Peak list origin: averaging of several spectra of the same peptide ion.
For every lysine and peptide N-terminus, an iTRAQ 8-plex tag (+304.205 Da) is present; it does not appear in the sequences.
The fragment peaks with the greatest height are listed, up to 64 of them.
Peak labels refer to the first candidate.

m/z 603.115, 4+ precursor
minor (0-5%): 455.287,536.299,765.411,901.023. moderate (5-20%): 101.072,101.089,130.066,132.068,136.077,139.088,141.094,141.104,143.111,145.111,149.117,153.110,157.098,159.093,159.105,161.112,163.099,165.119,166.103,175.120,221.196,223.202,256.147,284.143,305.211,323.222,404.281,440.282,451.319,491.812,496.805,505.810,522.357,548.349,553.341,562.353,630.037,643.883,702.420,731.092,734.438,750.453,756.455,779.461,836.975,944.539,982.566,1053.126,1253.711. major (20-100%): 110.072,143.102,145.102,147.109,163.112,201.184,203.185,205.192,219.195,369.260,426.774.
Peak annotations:
| m/z | ion |
|---|---|
| 451.32 | y1 +K |
| 522.36 | y2 +A |
| 734.44 | y4 +PD |
| 643.88 | y8^2 |
| 779.46 | y11^2 +GTL |
| 836.98 | y12^2 +N(+0.98) |
| 369.26 | b1^2 +K |
| 426.77 | b2^2 +N(+0.98) |
| 455.29 | b3^2 +G |
| 505.81 | b4^2 +T |
| 562.35 | b5^2 +L |
| 944.54 | b11^2 |
| 630.04 | b11^3 |
| 496.81 | b4-18^2 |
| 553.34 | b5-18^2 |
| 765.41 | internal-PWLRPD |
| 159.09 | W immonium |
| 305.21 | tag ion |
Ranked matches:
- KN(+0.98)GTLPWLRPDAK (99%)
PTMs: deamidation on N2 | Theoretical neutral mass: 2408.4308 Da | Protein: S-adenosylmethionine synthase (metK, P0A817) | Position in protein: 154-166 | Order not fixed by the main ion series: P6-R9, P10-D11

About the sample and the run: The sample was sourced from Escherichia coli. Fragmentation | HCD.